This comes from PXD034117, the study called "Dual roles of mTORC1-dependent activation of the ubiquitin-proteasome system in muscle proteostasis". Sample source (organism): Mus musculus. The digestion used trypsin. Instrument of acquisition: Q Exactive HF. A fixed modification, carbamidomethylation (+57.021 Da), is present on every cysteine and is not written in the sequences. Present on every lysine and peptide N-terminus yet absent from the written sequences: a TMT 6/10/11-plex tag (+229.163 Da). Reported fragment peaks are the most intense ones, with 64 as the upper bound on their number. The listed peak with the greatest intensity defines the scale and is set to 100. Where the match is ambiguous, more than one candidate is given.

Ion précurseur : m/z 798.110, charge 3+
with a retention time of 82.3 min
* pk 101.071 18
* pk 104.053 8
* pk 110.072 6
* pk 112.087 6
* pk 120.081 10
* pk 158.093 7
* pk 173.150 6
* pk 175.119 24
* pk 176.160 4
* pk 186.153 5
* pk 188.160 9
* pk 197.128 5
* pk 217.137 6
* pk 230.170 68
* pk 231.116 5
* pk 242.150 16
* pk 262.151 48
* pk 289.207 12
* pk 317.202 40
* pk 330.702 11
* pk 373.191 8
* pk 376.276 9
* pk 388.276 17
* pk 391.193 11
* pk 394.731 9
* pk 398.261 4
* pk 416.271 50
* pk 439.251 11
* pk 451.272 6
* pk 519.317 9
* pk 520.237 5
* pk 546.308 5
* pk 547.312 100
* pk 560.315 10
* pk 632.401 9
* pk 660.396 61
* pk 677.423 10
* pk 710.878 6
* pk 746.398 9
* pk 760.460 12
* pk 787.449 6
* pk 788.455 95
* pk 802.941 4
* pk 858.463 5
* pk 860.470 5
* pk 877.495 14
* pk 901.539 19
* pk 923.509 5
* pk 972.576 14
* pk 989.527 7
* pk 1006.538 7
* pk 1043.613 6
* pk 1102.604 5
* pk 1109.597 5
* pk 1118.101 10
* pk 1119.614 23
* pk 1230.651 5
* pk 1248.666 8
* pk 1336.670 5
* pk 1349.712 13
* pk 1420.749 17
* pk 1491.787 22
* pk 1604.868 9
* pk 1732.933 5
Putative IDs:
1. SVMLQIAATELEKEESR: 99%
Modifications: only the fixed ones
Bond coverage: 16 of 16
Taxon: Mus musculus
Measured neutral mass: 2391.308 Da
Residues the ladder does not order: none
Peaks accounted for: [(101.071, "imm Q"), (104.053, "imm M"), (112.087, "imm R-17"), (158.093, "y1-17"), (175.119, "y1"), (230.170, "whole tag"), (231.116, "internal VM"), (242.150, "internal LQ"), (262.151, "y2"), (289.207, "a1"), (317.202, "b1"), (373.191, "internal MLQ"), (388.276, "a2"), (391.193, "y3"), (398.261, "b2-18"), (416.271, "b2"), (439.251, "y5^2+"), (519.317, "a3"), (520.237, "y4"), (547.312, "b3"), (560.315, "y7^2+"), (632.401, "a4"), (660.396, "b4"), (710.878, "y10^2+"), (746.398, "y11^2+"), (760.460, "a5"), (788.455, "b5"), (802.941, "y12^2+"), (858.463, "y13-17^2+"), (860.470, "y5-17"), (877.495, "y5"), (901.539, "b6"), (923.509, "y14^2+"), (972.576, "b7"), (1006.538, "y6"), (1043.613, "b8"), (1102.604, "y7-17"), (1109.597, "b16^2+"), (1119.614, "y7"), (1230.651, "y8-18"), (1248.666, "y8"), (1349.712, "y9"), (1420.749, "y10"), (1491.787, "y11"), (1604.868, "y12"), (1732.933, "y13")]